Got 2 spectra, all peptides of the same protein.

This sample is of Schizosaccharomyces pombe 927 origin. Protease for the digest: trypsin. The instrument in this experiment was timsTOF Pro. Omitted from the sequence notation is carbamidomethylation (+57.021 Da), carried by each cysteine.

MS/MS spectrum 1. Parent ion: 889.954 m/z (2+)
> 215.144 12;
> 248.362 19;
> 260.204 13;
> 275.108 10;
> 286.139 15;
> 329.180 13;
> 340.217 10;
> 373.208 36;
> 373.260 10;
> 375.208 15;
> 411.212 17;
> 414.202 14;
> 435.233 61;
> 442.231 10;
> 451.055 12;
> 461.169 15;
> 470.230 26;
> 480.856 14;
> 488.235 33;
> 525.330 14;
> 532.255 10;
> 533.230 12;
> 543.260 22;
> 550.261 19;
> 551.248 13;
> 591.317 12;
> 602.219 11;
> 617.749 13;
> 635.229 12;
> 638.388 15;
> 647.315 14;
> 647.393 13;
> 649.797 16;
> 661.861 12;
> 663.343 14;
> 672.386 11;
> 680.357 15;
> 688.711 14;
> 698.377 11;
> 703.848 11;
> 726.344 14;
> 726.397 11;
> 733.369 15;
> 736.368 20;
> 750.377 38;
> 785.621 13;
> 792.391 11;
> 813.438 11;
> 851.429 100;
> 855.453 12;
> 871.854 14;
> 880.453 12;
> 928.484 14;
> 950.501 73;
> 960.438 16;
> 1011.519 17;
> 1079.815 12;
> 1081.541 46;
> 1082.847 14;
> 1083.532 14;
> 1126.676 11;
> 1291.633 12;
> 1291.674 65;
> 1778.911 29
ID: GTLTDPIMVTSLDPYR
Est. probability: 99%
Fragment matches: 373.208 (b4), 435.233 (y3), 470.230 (b5-H2O), 488.235 (b5), 532.255 (y4-H2O), 533.230 (y4-NH3), 550.261 (y4), 663.343 (y5), 680.357 (b7-H2O), 698.377 (b7), 703.848 (y12 2+), 750.377 (y6), 851.429 (y7), 928.484 (b9), 950.501 (y8), 1011.519 (b10-H2O), 1081.541 (y9), 1291.674 (y11), 1778.911 (prec)

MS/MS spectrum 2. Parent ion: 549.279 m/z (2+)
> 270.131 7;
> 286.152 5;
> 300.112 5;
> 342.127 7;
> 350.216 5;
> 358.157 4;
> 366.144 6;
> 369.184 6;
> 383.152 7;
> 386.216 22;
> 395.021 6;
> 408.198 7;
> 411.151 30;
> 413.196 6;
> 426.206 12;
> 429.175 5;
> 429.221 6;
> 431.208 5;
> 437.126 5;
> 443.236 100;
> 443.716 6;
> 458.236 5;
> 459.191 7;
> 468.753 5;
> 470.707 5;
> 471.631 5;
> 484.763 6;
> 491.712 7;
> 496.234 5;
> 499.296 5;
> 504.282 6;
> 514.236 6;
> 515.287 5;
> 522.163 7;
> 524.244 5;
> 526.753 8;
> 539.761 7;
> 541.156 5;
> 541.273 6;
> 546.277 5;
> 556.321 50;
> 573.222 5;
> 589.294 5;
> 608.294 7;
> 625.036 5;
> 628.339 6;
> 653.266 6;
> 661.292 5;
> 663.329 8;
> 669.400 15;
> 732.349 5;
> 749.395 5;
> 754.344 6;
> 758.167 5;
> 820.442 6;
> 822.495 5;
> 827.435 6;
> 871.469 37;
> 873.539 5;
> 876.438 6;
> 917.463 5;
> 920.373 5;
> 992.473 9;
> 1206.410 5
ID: EPSDLIGPGGR
Est. probability: 99%
Fragment matches: 369.184 (y4-NH3), 386.216 (y4), 411.151 (b4-H2O), 426.206 (y5-NH3), 443.236 (y5), 484.763 (y10 2+), 524.244 (b5-H2O), 556.321 (y6), 669.400 (y7), 871.469 (y9)

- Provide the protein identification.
  Cytochrome c oxidase subunit 4, mitochondrial (cox4, P79010).

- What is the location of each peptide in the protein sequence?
  EPSDLIGPGGR (51-61), GTLTDPIMVTSLDPYR (101-116).

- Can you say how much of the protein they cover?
  27 of 164 residues; coverage 16%.